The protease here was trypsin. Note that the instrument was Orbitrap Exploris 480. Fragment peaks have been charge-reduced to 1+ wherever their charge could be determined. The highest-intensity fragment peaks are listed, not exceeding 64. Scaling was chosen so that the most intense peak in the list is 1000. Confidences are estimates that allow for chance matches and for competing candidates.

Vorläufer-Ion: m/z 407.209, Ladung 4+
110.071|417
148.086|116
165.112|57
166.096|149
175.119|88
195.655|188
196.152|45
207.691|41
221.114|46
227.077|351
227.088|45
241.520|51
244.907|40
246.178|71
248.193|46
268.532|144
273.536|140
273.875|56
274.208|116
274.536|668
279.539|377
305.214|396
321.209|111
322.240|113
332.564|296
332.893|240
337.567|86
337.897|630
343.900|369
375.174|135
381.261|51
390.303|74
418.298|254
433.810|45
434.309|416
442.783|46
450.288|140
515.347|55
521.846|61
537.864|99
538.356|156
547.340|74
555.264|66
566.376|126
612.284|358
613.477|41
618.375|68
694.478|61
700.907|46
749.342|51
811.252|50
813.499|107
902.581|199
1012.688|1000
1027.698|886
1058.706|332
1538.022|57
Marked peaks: y1 at 175.119, y3(2+) at 221.114, y5 at 555.264, y6 at 612.284, y7 at 749.342, y7(2+) at 375.174, b1 at 418.298, b2 at 547.340, b3 at 618.375, a1 at 390.303, imm. H at 110.071, cleaved tag at 305.214
Peptide matches:
1. [TMTpro]-IEAQMHGGGHER - 99%
Chemical formula: C61[13C]7H109N21[15N]2O21S
Matched intensity: 19%
Bonds covered: 8 of 11
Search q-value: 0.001
Order taken from the database: Q4-M5, H10-E11